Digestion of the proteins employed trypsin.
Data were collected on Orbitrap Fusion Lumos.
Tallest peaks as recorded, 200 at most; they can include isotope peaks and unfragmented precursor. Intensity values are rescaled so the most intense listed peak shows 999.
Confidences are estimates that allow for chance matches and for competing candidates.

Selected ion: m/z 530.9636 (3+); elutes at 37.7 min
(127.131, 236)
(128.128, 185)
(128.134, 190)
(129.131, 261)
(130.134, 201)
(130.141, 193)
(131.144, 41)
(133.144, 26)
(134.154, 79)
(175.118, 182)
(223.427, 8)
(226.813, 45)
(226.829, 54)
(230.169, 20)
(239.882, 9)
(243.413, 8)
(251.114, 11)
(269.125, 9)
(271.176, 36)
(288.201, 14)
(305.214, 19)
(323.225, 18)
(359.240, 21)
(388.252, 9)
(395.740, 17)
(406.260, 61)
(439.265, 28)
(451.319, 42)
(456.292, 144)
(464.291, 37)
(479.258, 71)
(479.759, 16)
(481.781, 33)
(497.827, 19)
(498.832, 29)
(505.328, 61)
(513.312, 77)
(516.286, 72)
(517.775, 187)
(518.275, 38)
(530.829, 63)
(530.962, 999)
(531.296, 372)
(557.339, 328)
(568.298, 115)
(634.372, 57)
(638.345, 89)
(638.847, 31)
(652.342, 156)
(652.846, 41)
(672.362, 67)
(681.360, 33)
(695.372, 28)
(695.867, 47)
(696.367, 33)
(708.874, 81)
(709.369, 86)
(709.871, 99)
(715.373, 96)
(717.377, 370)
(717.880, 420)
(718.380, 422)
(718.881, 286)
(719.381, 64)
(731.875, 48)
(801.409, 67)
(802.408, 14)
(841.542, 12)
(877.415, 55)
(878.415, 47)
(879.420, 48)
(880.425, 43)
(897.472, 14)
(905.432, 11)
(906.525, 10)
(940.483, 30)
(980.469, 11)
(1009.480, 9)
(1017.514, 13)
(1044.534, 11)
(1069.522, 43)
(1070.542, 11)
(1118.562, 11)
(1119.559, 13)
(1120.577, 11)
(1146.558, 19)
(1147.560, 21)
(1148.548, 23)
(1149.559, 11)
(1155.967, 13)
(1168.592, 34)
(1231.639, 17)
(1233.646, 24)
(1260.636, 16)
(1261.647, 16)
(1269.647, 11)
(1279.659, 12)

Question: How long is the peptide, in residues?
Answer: It contains 11 residues.

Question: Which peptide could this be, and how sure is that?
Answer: (+304.21)-TVEREDTPAIR [secure]

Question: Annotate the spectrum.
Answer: 127.131 is tag reporter; 128.128 is tag reporter; 128.134 is tag reporter; 129.131 is tag reporter; 130.134 is tag reporter; 130.141 is tag reporter; 131.144 is tag reporter; 133.144 is tag reporter; 134.154 is tag reporter; 175.118 is y1; 271.176 is y2-NH3; 288.201 is y2; 305.214 is whole tag; 359.240 is y3; 395.740 is b4²⁺; 406.260 is b1; 439.265 is y4-NH3; 456.292 is y4; 479.258 is y8²⁺; 479.759 is y8²⁺ iso1; 505.328 is b2; 517.775 is b6²⁺; 518.275 is b6²⁺ iso1; 530.962 is parent³⁺; 531.296 is parent³⁺ iso1; 557.339 is y5; 568.298 is b7²⁺; 634.372 is b3; 652.342 is b9²⁺; 652.846 is b9²⁺ iso1; 672.362 is y6; 801.409 is y7; 802.408 is y7 iso1; 940.483 is y8-NH3; 1017.514 is b6-NH3; 1069.522 is y9-NH3; 1118.562 is b7-NH3; 1119.559 is b7-NH3 iso1; 1168.592 is y10-NH3

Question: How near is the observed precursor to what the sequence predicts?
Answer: Theoretical m/z 530.9639; mass error -0.5 ppm.

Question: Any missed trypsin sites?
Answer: Cleavage was missed after R4, for a total of 1.

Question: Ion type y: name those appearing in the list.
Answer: y1, y2, y3, y4, y5, y6, y7 and y8.